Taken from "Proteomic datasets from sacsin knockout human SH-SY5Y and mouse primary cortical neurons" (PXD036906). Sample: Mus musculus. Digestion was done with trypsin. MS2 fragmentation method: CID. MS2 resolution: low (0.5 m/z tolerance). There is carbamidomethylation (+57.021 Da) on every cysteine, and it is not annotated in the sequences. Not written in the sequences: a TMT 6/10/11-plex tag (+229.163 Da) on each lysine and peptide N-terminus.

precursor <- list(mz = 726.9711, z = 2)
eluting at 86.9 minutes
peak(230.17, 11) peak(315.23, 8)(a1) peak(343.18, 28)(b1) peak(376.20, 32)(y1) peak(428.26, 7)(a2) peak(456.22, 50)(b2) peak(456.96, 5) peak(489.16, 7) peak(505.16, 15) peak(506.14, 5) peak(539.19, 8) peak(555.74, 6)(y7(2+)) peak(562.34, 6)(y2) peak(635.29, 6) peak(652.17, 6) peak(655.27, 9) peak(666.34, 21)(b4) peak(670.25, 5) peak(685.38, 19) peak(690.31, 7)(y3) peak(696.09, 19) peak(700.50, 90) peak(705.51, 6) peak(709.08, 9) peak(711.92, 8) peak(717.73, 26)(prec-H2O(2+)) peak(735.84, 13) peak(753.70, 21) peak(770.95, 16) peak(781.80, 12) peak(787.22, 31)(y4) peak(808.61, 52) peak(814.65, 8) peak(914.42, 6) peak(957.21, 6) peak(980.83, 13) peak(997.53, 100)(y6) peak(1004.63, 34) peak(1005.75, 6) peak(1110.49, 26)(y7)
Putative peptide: IIPLPQWK
Estimated confidence: almost certain, 99%
Modified residues: only the fixed ones
Monoisotopic mass: 1451.9270 Da
Protein match: SAGA-associated factor 29 (Sgf29, Q9DA08)
Position in protein: 210-217
Observed mass: 1451.928 Da